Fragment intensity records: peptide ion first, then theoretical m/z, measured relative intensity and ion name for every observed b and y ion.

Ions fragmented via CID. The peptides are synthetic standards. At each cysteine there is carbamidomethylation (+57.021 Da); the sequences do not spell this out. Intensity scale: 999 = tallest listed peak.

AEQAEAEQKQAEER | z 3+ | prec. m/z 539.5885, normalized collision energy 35
201.087 Th, 100 (b2)
304.162 Th, 30 (y2)
329.146 Th, 60 (b3)
380.701 Th, 20 (y6^2)
400.183 Th, 30 (b4)
433.204 Th, 50 (y3)
444.730 Th, 30 (y7^2)
493.233 Th, 20 (b9^2)
504.241 Th, 70 (y4)
509.252 Th, 50 (y8^2)
529.225 Th, 30 (b5)
544.770 Th, 20 (y9^2)
557.262 Th, 40 (b10^2)
592.781 Th, 60 (b11^2)
600.262 Th, 40 (b6)
609.291 Th, 160 (y10^2)
632.300 Th, 40 (y5)
644.810 Th, 280 (y11^2)
657.302 Th, 30 (b12^2)
708.839 Th, 999 (y12^2)
729.305 Th, 10 (b7)
773.361 Th, 20 (y13^2)
857.364 Th, 10 (b8)

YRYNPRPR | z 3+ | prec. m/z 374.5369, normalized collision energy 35
136.589 Th, 360 (y2^2)
175.119 Th, 253 (y1)
242.121 Th, 27 (b3^2)
263.166 Th, 306 (y4^2)
272.172 Th, 919 (y2)
299.143 Th, 53 (b4^2)
320.172 Th, 346 (b2)
347.669 Th, 27 (b5^2)
401.720 Th, 999 (y6^2)
425.720 Th, 280 (b6^2)
474.246 Th, 133 (b7^2)
483.235 Th, 519 (b3)
525.326 Th, 67 (y4)
597.278 Th, 519 (b4)
639.369 Th, 27 (y5)

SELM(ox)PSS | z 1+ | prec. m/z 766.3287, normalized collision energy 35
217.082 Th, 20 (b2)
290.135 Th, 90 (y3)
330.166 Th, 180 (b3)
437.170 Th, 60 (y4)
477.201 Th, 999 (b4)
550.254 Th, 90 (y5)
574.254 Th, 30 (b5)
661.286 Th, 130 (b6)

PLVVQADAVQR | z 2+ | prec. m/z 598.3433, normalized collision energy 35
175.119 Th, 10 (y1)
211.144 Th, 390 (b2)
303.178 Th, 90 (y2)
310.213 Th, 519 (b3)
394.206 Th, 30 (y7^2)
402.246 Th, 90 (y3)
409.281 Th, 260 (b4)
443.741 Th, 20 (y8^2)
473.283 Th, 260 (y4)
493.275 Th, 40 (y9^2)
537.340 Th, 250 (b5)
549.817 Th, 30 (y10^2)
588.310 Th, 350 (y5)
608.377 Th, 60 (b6)
659.347 Th, 649 (y6)
723.404 Th, 180 (b7)
787.406 Th, 999 (y7)
794.441 Th, 50 (b8)
886.474 Th, 979 (y8)
893.509 Th, 80 (b9)
985.543 Th, 679 (y9)
1021.568 Th, 60 (b10)
1098.627 Th, 40 (y10)

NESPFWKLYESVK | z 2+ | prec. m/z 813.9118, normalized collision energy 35
244.093 Th, 40 (b2)
331.125 Th, 30 (b3)
333.213 Th, 50 (y3)
462.256 Th, 30 (y4)
526.792 Th, 20 (y8^2)
575.246 Th, 20 (b5)
600.327 Th, 60 (y9^2)
625.319 Th, 100 (y5)
647.809 Th, 10 (b10^2)
648.853 Th, 440 (y10^2)
691.325 Th, 10 (b11^2)
692.369 Th, 999 (y11^2)
738.403 Th, 150 (y6)
756.890 Th, 50 (y12^2)
761.325 Th, 70 (b6)
866.498 Th, 140 (y7)
889.420 Th, 10 (b7)
1002.504 Th, 60 (b8)
1052.578 Th, 150 (y8)
1165.568 Th, 30 (b9)
1199.646 Th, 40 (y9)
1294.610 Th, 70 (b10)
1296.699 Th, 330 (y10)
1381.642 Th, 30 (b11)
1383.731 Th, 90 (y11)
1480.711 Th, 50 (b12)

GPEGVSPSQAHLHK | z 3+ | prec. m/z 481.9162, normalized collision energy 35
155.081 Th, 150 (b2)
267.661 Th, 10 (y4^2)
284.172 Th, 260 (y2)
341.146 Th, 60 (b4)
397.256 Th, 20 (y3)
410.725 Th, 30 (y7^2)
440.214 Th, 250 (b5)
459.251 Th, 350 (y8^2)
502.767 Th, 609 (y9^2)
524.246 Th, 10 (b11^2)
527.246 Th, 40 (b6)
534.315 Th, 30 (y4)
552.301 Th, 360 (y10^2)
580.788 Th, 939 (b12^2)
605.352 Th, 20 (y5)
645.333 Th, 999 (y12^2)
649.318 Th, 140 (b13^2)
917.495 Th, 10 (y8)

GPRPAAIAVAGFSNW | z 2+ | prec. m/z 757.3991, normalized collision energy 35
367.719 Th, 40 (b8^2)
479.272 Th, 340 (b5)
610.262 Th, 999 (y5)
655.354 Th, 20 (b14^2)
663.394 Th, 40 (b7)
681.299 Th, 40 (y6)
728.888 Th, 20 (y14^2)
734.431 Th, 40 (b8)
833.499 Th, 100 (b9)
904.536 Th, 60 (b10)
1108.626 Th, 40 (b12)